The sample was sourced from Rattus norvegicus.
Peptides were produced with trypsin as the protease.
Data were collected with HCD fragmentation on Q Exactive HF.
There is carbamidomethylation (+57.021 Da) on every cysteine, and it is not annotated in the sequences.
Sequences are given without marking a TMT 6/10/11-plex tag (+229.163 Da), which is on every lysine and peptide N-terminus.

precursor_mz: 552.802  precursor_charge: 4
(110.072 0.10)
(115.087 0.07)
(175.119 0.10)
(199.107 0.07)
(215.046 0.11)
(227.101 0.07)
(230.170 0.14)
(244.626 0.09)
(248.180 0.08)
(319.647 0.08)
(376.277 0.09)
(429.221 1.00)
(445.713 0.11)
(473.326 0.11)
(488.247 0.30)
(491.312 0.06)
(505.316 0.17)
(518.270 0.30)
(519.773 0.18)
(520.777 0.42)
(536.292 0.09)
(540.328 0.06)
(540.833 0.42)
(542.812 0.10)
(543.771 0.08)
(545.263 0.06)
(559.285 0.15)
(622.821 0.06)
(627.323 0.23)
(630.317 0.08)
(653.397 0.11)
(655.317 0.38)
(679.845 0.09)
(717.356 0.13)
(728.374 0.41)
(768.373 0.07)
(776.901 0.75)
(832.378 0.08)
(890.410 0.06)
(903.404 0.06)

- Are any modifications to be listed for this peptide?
  No.

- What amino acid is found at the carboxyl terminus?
  R, arginine.

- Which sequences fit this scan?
  KEHGVAPQADSAAPSER
P(correct): 0.99
Alternatives: none

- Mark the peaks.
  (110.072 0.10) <imm(H)>
(115.087 0.07) <?>
(175.119 0.10) <y_1>
(199.107 0.07) <?>
(215.046 0.11) <?>
(227.101 0.07) <?>
(230.170 0.14) <intact tag>
(244.626 0.09) <y_4(2+)>
(248.180 0.08) <?>
(319.647 0.08) <?>
(376.277 0.09) <?>
(429.221 1.00) <?>
(445.713 0.11) <?>
(473.326 0.11) <?>
(488.247 0.30) <y_4>
(491.312 0.06) <?>
(505.316 0.17) <b_5(2+)>
(518.270 0.30) <?>
(519.773 0.18) <?>
(520.777 0.42) <?>
(536.292 0.09) <?>
(540.328 0.06) <?>
(540.833 0.42) <b_6(2+)>
(542.812 0.10) <?>
(543.771 0.08) <?>
(545.263 0.06) <?>
(559.285 0.15) <y_5>
(622.821 0.06) <?>
(627.323 0.23) <?>
(630.317 0.08) <y_6>
(653.397 0.11) <b_8(2+)>
(655.317 0.38) <?>
(679.845 0.09) <?>
(717.356 0.13) <y_7>
(728.374 0.41) <?>
(768.373 0.07) <?>
(776.901 0.75) <?>
(832.378 0.08) <y_8>
(890.410 0.06) <?>
(903.404 0.06) <y_9>

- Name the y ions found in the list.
  y1, y4, y5, y6, y7, y8 and y9.

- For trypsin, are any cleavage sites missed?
  No cut occurred after K1, so the count is 1.

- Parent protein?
  DnaJ homolog subfamily C member 2 (Dnajc2, Q7TQ20), residues 527 to 543 (other genes whose proteins hold it: 1).